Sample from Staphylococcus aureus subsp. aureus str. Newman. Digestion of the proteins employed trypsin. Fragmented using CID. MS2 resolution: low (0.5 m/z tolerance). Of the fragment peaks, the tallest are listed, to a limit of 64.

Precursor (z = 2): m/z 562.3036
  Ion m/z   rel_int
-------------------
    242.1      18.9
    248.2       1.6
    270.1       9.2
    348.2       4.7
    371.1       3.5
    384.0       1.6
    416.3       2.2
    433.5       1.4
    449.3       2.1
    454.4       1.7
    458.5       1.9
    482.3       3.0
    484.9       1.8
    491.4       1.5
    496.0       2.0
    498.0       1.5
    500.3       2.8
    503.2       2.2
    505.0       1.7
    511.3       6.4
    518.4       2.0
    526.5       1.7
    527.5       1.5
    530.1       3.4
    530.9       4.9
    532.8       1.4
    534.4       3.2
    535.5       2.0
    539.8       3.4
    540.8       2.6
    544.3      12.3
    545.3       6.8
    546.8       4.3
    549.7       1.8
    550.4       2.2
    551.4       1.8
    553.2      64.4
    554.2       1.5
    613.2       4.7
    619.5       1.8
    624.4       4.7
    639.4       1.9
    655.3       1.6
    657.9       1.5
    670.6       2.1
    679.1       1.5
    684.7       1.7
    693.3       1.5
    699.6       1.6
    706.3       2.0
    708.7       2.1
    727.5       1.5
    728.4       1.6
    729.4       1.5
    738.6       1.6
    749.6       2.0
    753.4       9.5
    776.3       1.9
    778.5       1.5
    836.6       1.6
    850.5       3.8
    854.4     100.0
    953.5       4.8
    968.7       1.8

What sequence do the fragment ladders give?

Precursor m/z 562.3036 at 2+ works out to 1122.593 Da neutral mass.

y series, read from the C-terminus, beginning at water plus a proton (19.018):
y? 348.2: +329.2 = a stretch that the mass alone does not identify
y? 511.3: +163.1 = Y
y? 624.4: +113.1 = L/I
y? 753.4: +129.0 = E
y? 854.4: +101.0 = T
y? 953.5: +99.1 = V
MH+ exceeds the last y ion by 170.1, corresponding to L/I with the terminal +57.02

The b ladder begins at 1.007 (a proton) and is read from the N-terminus:
b2 270.1: +269.1 = possibly L/I + R
b4 500.3: +230.2 = possibly D + D, or E + T, or M + V

Together the steps give [Carbamidomethyl]-LVTELY[329.2 Da], with each open stretch written as its mass. Leu and Ile weigh the same, so both are written L.

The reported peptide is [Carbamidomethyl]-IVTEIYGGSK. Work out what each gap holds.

GGSK accounts for the 329.2 gap (calc. 329.170).
Whole peptide: calculated 1122.592 Da, measured 1122.593.

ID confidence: 85%
Assignments: a2 at 242.1 | b2 at 270.1 | y4 at 348.2 | b4-H2O at 482.3 | b4 at 500.3 | y5 at 511.3 | precursor-H2O²⁺ at 553.2 | y6 at 624.4 | y7 at 753.4 | y8 at 854.4 | y9 at 953.5